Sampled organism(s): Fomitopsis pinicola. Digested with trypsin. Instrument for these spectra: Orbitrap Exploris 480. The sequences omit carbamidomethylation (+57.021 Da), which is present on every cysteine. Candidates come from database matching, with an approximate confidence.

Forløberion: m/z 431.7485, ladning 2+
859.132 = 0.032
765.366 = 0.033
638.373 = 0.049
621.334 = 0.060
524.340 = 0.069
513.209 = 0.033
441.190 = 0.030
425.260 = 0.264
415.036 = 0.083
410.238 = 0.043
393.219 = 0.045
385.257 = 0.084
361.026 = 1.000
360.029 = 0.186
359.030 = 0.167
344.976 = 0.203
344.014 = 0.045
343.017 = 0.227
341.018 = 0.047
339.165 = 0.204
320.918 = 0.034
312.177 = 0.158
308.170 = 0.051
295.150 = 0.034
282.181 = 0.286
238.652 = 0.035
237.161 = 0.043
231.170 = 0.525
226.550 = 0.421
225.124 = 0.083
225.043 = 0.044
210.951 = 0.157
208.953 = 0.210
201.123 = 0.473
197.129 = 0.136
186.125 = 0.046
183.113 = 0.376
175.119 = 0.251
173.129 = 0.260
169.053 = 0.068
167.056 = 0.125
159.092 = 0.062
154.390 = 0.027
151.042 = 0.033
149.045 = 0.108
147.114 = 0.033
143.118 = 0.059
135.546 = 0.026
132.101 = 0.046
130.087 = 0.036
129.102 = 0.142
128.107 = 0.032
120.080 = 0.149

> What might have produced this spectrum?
{"[Gln->pyro-Glu]-QLNVIHR": 0.98}

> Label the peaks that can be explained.
175.119 is y1 | 197.129 is a2 | 225.124 is b2 | 295.150 is y2-NH3 | 312.177 is y2 | 339.165 is b3 | 425.260 is y3 | 638.373 is y5

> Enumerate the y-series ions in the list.
y1, y2, y3 and y5.

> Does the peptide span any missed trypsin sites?
It has none.

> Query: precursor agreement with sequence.
The mass error is +0.4 ppm, as the calculated m/z is 431.7483.

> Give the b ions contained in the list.
b2 and b3.